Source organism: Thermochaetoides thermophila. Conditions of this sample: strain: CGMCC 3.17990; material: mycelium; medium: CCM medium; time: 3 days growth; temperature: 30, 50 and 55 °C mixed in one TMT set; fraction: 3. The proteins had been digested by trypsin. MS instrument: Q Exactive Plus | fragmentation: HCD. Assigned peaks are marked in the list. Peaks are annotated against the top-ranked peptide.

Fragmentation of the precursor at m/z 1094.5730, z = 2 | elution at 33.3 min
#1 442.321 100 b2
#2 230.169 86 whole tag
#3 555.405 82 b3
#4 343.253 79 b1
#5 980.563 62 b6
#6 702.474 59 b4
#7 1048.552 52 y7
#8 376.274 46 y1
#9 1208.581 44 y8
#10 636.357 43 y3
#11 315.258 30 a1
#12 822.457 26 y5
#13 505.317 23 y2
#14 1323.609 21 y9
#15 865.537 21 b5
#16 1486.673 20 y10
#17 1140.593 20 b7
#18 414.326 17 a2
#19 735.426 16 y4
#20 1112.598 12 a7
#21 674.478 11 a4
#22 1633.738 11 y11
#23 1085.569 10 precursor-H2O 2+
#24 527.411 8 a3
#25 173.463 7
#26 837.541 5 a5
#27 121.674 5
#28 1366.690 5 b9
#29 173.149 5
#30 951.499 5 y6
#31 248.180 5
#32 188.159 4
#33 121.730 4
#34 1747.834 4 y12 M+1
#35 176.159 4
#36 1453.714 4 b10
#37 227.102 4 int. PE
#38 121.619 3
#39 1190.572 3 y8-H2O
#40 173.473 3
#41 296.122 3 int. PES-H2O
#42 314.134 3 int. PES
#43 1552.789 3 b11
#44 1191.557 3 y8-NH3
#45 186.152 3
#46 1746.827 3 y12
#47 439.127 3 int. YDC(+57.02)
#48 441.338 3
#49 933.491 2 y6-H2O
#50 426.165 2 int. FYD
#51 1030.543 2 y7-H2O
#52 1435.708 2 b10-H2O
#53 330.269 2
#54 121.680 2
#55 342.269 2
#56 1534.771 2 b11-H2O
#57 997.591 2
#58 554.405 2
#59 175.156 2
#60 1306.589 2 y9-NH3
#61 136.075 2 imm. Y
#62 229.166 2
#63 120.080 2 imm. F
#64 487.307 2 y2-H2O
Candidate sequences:
1. (+229.16)-LVLFYDC(+57.02)PESVMEK(+229.16) (prob. 0.99)
Mods: a TMT 6/10/11-plex tag on the N-terminus, carbamidomethylation on C7 and a TMT 6/10/11-plex tag on K14 | Chemical formula: C94[13C]8H160N18[15N]2O28S2 | Theoretical neutral mass: 2187.1361 Da | Matched intensity: 94% | Species: Chaetomium thermophilum